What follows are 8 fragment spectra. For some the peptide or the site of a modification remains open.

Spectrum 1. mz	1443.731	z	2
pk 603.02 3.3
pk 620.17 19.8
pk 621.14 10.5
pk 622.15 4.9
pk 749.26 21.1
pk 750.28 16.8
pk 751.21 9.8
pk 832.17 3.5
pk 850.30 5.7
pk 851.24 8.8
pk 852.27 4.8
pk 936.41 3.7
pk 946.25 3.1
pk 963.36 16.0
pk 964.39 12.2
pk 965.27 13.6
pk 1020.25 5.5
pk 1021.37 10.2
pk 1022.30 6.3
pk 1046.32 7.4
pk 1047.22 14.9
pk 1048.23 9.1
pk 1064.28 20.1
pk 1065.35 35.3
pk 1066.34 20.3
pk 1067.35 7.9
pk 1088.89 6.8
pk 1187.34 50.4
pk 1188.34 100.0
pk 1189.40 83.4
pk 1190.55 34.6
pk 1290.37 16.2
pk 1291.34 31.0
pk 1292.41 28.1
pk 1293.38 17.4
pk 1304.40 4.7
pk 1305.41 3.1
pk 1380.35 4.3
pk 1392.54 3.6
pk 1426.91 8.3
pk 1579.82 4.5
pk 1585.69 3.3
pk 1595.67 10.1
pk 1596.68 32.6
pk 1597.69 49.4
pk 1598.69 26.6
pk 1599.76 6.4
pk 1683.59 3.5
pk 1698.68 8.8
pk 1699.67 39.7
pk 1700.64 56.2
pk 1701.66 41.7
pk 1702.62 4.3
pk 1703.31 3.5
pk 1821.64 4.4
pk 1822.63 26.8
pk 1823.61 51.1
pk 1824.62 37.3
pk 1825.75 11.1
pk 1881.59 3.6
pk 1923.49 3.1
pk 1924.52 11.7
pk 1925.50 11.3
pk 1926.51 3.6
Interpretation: [TMT6plex]-EQFDTLTPEPPVDPNQEVPPGPPR isolated at M+1
Match confidence: 0.75
Runners-up: none of these (0.25)
Precursor neutral mass: 2885.447 Da (M+1 peak)
Annotation: 603.02 -> y6-NH3, 620.17 -> y6, 621.14 -> y6 13C, 749.26 -> b4, 832.17 -> b5-H2O, 850.30 -> b5, 946.25 -> b6-NH3, 963.36 -> b6, 964.39 -> b6 13C, 1046.32 -> b7-H2O, 1047.22 -> b7-NH3, 1048.23 -> b7-NH3 13C, 1064.28 -> b7, 1187.34 -> y11, 1290.37 -> b9, 1595.67 -> y15, 1698.68 -> b13, 1821.64 -> y17

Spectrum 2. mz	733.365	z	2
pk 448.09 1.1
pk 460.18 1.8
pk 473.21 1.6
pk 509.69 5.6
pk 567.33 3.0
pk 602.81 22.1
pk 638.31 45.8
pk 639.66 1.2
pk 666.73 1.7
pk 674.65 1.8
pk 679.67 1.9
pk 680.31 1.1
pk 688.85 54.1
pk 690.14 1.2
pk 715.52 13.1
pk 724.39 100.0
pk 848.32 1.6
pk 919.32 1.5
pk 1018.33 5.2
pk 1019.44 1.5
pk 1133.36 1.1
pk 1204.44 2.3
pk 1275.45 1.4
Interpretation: [TMT6plex]-GETTTEAVDAATA
Match confidence: 0.99
Formula: C57[13C]4H101N14[15N]O26; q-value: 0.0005; Precursor neutral mass: 1464.715 Da; Termini: one end was not made by the enzyme; Order not shown by the fragments: G1-A7, D9-A10, T12-A13
Annotation: 448.09 -> y5, 602.81 -> b10++, 724.39 -> precursor-H2O++, 919.32 -> b7, 1018.33 -> b8, 1019.44 -> b8 13C, 1204.44 -> b10, 1275.45 -> b11

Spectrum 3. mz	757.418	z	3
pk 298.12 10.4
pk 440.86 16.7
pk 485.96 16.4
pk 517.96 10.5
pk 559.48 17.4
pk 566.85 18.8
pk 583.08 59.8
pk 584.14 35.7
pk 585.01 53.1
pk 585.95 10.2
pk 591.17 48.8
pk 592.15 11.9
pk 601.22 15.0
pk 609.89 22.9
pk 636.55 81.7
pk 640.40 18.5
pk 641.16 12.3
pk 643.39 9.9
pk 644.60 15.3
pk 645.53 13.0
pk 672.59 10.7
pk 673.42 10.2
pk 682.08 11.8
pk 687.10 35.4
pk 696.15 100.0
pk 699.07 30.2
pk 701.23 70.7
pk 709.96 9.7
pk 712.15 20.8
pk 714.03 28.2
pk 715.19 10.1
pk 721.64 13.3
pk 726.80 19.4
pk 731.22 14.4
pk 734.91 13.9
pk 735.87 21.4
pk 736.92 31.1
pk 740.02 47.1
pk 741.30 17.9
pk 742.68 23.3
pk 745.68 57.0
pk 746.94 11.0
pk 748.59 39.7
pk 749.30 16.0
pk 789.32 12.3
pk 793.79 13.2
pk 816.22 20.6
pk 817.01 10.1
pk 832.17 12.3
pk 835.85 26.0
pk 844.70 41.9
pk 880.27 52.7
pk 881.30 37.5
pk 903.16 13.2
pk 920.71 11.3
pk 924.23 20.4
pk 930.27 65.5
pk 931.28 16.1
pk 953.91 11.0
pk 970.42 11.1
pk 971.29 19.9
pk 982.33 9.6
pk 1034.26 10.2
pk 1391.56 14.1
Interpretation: [TMT6plex]-LAWVGDVFTATPAEPRPLT
Match confidence: 0.90
Formula: C103[13C]4H165N24[15N]O29; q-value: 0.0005; Precursor neutral mass: 2269.232 Da; Termini: one end was not made by the enzyme; Order not shown by the fragments: L1-W3, G5-V7, F8-T9, A10-T11, P12-A13, P17-T19
Annotation: 485.96 -> y4, 583.08 -> y5, 609.89 -> b9++, 696.15 -> b11++, 699.07 -> b4, 712.15 -> y6, 835.85 -> y16++, 844.70 -> b14++, 880.27 -> y8, 881.30 -> y8 13C, 970.42 -> b7, 971.29 -> b16++

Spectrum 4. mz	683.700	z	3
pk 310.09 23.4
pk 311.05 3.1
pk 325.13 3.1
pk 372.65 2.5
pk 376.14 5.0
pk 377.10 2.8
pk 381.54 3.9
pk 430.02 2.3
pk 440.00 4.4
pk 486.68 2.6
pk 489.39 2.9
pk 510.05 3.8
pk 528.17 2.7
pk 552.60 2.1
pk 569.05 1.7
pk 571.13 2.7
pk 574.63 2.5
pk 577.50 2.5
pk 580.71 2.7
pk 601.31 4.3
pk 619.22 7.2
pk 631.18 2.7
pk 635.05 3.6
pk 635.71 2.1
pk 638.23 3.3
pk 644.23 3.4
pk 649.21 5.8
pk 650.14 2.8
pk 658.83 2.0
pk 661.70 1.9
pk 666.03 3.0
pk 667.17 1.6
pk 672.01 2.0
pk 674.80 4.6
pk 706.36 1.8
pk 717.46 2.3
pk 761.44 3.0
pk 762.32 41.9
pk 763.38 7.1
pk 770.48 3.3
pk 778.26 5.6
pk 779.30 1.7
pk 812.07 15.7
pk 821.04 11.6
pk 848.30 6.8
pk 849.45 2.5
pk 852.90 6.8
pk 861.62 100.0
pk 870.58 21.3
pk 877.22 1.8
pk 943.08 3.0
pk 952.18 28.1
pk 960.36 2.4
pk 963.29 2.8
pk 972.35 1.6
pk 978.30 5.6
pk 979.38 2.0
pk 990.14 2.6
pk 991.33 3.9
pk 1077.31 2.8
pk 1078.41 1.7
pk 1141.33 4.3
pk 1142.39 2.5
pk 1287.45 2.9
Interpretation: [TMT6plex]-FANSLPINDPLQTVYQ
Match confidence: 0.99
Formula: C91[13C]4H146N21[15N]O28; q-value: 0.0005; Precursor neutral mass: 2048.078 Da; Termini: one end was not made by the enzyme; Order not shown by the fragments: F1-S4, P6-N8, P10-L11
Annotation: 310.09 -> y2, 510.05 -> y4, 601.31 -> b9++, 631.18 -> b4-H2O, 638.23 -> y5, 649.21 -> b4, 650.14 -> b4 13C, 762.32 -> b5, 763.38 -> b5 13C, 770.48 -> b12++, 812.07 -> b13-H2O++, 821.04 -> b13++, 848.30 -> y7, 849.45 -> y7 13C, 861.62 -> b14-H2O++, 870.58 -> b14++, 952.18 -> b15++, 963.29 -> y8

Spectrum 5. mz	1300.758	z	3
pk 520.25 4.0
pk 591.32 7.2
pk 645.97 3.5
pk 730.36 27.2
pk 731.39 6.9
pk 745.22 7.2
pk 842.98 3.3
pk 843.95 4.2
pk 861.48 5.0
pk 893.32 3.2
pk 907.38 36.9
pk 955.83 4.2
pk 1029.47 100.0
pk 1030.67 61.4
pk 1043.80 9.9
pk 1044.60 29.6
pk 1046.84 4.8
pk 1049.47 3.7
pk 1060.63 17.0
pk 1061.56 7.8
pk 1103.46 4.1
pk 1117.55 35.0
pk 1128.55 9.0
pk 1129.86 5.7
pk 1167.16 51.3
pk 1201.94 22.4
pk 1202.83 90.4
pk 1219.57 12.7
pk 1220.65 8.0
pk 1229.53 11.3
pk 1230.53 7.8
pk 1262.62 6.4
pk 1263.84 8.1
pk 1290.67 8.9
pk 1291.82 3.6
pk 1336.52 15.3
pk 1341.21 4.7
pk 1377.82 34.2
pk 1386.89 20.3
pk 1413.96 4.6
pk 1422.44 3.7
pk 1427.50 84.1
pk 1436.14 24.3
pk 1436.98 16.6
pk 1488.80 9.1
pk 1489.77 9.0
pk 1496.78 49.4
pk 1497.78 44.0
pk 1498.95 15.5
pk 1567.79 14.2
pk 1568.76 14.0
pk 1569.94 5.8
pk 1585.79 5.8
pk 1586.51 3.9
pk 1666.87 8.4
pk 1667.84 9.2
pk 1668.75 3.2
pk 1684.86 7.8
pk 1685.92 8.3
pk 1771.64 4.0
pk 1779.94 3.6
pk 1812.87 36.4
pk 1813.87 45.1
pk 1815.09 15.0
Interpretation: [TMT6plex]-EPVRAPAVAVAPTPVQ[Deamidated]PPIIVAPVATVPAMPQEK[TMT6plex]
Match confidence: 0.55
Runners-up: [TMT6plex]-EPVRAPAVAVAPTPVQPPIIVAPVATVPAMPQEK[TMT6plex] isolated at M+1 (0.05); none of these (0.40)
Precursor neutral mass: 3899.252 Da
Annotation (top candidate): 645.97 -> b11++, 730.36 -> y4, 731.39 -> y4 13C, 842.98 -> b15++, 907.38 -> b16++, 955.83 -> b17++, 1029.47 -> y7, 1030.67 -> y7 13C, 1044.60 -> y18++, 1049.47 -> b8, 1117.55 -> b20++, 1128.55 -> y8, 1167.16 -> b21++, 1202.83 -> b22++, 1219.57 -> b10, 1220.65 -> b10 13C, 1229.53 -> y9, 1230.53 -> y9 13C, 1290.67 -> b11, 1336.52 -> b25++, 1341.21 -> y24++, 1377.82 -> b26-H2O++, 1386.89 -> b26++, 1427.50 -> b27-H2O++, 1436.14 -> b27++, 1488.80 -> b13, 1489.77 -> b13 13C, 1496.78 -> y12, 1497.78 -> y12 13C, 1567.79 -> y13, 1568.76 -> y13 13C, 1666.87 -> y14, 1684.86 -> b15, 1685.92 -> b15 13C, 1771.64 -> y33++, 1779.94 -> y15, 1813.87 -> b16

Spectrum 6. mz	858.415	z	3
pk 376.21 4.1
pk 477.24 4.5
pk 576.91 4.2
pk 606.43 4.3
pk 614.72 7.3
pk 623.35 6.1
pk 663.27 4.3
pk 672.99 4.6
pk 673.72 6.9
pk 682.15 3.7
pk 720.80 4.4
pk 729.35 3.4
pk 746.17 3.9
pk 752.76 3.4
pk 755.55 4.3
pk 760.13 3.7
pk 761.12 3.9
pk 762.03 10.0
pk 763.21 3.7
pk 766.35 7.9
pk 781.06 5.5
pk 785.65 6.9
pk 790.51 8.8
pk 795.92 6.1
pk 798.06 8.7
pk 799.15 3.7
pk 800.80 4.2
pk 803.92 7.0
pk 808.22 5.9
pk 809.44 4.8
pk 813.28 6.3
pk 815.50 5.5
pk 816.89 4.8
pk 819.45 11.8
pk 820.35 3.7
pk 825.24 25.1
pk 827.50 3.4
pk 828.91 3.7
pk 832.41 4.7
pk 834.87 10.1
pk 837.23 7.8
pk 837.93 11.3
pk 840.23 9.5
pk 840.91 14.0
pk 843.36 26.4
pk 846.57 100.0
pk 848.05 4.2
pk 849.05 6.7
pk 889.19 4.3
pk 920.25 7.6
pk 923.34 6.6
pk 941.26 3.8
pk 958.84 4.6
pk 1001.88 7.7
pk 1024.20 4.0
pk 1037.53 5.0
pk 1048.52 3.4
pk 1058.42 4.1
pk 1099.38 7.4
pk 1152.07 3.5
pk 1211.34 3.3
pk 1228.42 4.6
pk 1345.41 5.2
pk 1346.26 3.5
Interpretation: [TMT6plex]-QYAN[Ammonia-loss]DNGVDGVWTYDDATK[TMT6plex]
Match confidence: 0.15
Runners-up: [TMT6plex]-Q[Ammonia-loss]YANDNGVDGVWTYDDATK[TMT6plex] (0.15); [TMT6plex]-QYANDN[Ammonia-loss]GVDGVWTYDDATK[TMT6plex] (0.10); none of these (0.60)
Precursor neutral mass: 2572.223 Da
Annotation (top candidate): 376.21 -> y1, 477.24 -> y2, 663.27 -> y4, 816.89 -> b13++, 819.45 -> y13-H2O++

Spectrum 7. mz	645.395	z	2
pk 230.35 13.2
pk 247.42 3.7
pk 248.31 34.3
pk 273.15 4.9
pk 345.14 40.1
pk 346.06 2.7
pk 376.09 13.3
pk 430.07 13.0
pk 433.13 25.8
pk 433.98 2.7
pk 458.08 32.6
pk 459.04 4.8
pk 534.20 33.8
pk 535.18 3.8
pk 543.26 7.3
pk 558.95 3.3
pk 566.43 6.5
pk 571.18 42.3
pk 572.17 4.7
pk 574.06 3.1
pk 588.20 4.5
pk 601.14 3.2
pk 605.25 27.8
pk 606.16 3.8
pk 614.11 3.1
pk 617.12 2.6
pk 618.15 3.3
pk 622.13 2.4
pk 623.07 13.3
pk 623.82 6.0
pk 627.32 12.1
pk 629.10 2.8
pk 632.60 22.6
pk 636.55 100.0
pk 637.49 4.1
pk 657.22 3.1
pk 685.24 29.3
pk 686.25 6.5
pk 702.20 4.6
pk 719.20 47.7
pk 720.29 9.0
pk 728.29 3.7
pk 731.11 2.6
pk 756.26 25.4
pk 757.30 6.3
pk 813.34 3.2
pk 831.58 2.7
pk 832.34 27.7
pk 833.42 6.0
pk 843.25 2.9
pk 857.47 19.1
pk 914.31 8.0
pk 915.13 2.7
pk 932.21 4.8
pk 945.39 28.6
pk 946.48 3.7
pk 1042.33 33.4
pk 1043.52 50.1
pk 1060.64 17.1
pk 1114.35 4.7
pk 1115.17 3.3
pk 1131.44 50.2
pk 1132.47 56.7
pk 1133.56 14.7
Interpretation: [TMT6plex]-DLLNATGK[TMT6plex]
Match confidence: 0.99
Formula: C51[13C]8H102N12[15N]2O17; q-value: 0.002; Precursor neutral mass: 1288.775 Da; Termini: one end was not made by the enzyme; Order not shown by the fragments: none
Annotation: 345.14 -> b1, 376.09 -> y1, 430.07 -> a2, 433.13 -> y2, 433.98 -> y2 13C, 458.08 -> b2, 459.04 -> b2 13C, 534.20 -> y3, 535.18 -> y3 13C, 543.26 -> a3, 571.18 -> b3, 572.17 -> b3 13C, 588.20 -> y4-NH3, 605.25 -> y4, 606.16 -> y4 13C, 636.55 -> precursor-H2O++, 657.22 -> a4, 685.24 -> b4, 686.25 -> b4 13C, 702.20 -> y5-NH3, 719.20 -> y5, 720.29 -> y5 13C, 728.29 -> a5, 756.26 -> b5, 757.30 -> b5 13C, 832.34 -> y6, 833.42 -> y6 13C, 857.47 -> b6, 914.31 -> b7, 915.13 -> b7 13C, 945.39 -> y7, 946.48 -> y7 13C

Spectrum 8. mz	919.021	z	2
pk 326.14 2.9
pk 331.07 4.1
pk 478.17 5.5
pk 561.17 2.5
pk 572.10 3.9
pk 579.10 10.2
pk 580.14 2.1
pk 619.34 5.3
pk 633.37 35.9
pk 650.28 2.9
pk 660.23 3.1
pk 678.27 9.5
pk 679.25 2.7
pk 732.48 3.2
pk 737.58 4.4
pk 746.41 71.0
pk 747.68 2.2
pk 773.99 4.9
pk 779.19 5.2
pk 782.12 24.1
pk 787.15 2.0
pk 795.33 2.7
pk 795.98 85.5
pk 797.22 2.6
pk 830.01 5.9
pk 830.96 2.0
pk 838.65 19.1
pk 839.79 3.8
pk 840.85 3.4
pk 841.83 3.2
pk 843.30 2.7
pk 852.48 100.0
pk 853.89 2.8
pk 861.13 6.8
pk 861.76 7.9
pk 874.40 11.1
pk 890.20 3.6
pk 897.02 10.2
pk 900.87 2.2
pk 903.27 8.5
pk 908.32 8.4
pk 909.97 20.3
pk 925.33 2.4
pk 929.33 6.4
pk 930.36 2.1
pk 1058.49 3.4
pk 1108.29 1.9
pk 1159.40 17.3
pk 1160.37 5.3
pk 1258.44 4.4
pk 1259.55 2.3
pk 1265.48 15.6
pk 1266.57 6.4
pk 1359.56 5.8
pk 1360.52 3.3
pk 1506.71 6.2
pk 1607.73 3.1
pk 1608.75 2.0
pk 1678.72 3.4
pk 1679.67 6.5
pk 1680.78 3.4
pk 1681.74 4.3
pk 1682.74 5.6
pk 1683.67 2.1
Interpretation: [TMT6plex]-TFTVTEK[TMT6plex]PEVID
Match confidence: 0.99
Formula: C78[13C]8H139N15[15N]2O26; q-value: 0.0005; Precursor neutral mass: 1836.027 Da; Termini: one end was not made by the enzyme; Order not shown by the fragments: P8-E9
Annotation: 331.07 -> b1, 478.17 -> b2, 561.17 -> b3-H2O, 572.10 -> y5, 579.10 -> b3, 633.37 -> b7++, 650.28 -> a4, 660.23 -> b4-H2O, 678.27 -> b4, 679.25 -> b4 13C, 746.41 -> b9++, 779.19 -> b5, 795.98 -> b10++, 852.48 -> b11++, 890.20 -> b6-H2O, 908.32 -> b6, 909.97 -> precursor-H2O++, 929.33 -> y6, 930.36 -> y6 13C, 1058.49 -> y7, 1159.40 -> y8, 1160.37 -> y8 13C, 1258.44 -> y9, 1259.55 -> y9 13C, 1265.48 -> b7, 1266.57 -> b7 13C, 1359.56 -> y10, 1360.52 -> y10 13C, 1506.71 -> y11

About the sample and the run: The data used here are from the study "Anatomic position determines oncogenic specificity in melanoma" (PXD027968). Organism(s): Homo sapiens. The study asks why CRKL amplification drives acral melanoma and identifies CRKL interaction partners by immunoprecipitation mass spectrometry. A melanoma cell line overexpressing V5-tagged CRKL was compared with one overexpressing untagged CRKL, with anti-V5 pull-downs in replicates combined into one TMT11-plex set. The sample: strain: WM3918; material: melanoma cells; genotype: CRKL overexpression; extract: anti-V5 immunoprecipitation; multiplexed groups: V5-tagged CRKL bait (6 replicates) and untagged CRKL control (5 replicates). The proteins were cleaved with trypsin. Setup: Orbitrap Fusion Lumos, CID. Fragment masses are of low resolution, good to about 0.5 m/z.